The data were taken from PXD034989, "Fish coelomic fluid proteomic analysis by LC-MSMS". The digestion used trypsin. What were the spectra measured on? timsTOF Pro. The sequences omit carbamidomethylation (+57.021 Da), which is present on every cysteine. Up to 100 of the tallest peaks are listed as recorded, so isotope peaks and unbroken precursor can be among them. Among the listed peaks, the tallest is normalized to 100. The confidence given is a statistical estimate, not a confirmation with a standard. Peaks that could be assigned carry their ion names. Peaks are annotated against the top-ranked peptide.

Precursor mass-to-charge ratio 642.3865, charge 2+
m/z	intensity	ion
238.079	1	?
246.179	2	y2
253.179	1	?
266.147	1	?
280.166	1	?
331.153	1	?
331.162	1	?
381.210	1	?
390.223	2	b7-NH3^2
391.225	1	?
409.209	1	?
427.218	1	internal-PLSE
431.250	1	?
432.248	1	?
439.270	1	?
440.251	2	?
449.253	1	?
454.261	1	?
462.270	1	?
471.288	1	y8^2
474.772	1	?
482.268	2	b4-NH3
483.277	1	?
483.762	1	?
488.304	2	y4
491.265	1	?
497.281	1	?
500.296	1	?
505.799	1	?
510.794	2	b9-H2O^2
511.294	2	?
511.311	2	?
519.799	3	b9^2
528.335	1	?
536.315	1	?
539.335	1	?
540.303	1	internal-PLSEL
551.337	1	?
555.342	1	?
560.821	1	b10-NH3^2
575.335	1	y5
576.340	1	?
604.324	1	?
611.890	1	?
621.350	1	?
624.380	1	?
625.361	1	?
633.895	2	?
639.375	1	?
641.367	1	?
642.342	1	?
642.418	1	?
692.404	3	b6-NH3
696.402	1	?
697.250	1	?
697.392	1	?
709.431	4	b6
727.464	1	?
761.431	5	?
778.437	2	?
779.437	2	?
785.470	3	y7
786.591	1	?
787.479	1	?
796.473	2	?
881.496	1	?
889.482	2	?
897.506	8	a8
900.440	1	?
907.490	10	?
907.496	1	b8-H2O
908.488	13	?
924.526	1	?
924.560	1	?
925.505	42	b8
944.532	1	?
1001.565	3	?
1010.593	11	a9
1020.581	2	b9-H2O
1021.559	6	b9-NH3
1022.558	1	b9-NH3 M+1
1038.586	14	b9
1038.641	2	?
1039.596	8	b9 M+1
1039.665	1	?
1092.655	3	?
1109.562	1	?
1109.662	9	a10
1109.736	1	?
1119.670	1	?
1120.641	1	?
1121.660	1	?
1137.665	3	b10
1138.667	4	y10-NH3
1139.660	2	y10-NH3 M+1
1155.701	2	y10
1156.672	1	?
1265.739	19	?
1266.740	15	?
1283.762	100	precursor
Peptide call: QTLRPLSELVK 0.99
Monoisotopic mass: 1282.7609 Da
Intensity explained: 63%
Backbone bonds with an ion: 8 of 10
Source protein: Complement component C7 (c7a, A0A8C9X028)
Protein positions: 414-424